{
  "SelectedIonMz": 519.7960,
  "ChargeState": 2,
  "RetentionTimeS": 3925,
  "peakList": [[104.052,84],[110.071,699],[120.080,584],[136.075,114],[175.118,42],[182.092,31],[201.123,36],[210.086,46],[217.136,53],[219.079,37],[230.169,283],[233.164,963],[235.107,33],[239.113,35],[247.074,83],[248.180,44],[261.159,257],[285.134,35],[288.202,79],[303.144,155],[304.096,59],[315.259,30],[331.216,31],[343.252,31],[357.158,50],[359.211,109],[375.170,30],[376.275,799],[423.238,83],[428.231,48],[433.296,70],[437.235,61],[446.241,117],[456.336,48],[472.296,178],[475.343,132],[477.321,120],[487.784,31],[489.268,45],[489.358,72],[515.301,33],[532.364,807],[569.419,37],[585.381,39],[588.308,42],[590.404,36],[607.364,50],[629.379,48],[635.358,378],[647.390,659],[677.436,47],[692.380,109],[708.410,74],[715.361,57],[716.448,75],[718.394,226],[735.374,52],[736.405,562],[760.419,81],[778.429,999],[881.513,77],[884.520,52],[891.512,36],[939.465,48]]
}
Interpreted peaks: 376.275 is y1; 475.343 is y2; 532.364 is y3; 647.390 is y4; 778.429 is y5; 891.512 is y6; 261.159 is b2; 629.379 is y4-18; 760.419 is y5-18; 233.164 is a2; 219.079 is int(MD-28); 247.074 is int(MD); 304.096 is int(MDG); 104.052 is immonium M; 120.080 is immonium F; 230.169 is cleaved tag
Proposed peptide: FIMDGVK(tmt) (confidence 99%)
PTMs: a TMT 6/10/11-plex tag on K7 | Calculated monoisotopic mass: 1037.5782 Da | Precursor error: -0.8 ppm | Intensity explained: 57% | Cleavages seen: 6 of 6 | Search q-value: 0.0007 | Organism: Felis catus | Order not fixed by the main ion series: none

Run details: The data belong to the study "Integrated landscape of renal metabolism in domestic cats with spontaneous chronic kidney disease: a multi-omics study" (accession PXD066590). This sample is of Felis catus origin. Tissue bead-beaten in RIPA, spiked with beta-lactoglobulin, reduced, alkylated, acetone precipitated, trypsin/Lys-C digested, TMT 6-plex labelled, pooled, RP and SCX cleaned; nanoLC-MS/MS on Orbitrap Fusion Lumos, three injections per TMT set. Experimental condition: material: kidney cortex. Proteins were subjected to digestion with trypsin. The instrument in this experiment was Orbitrap Fusion Lumos.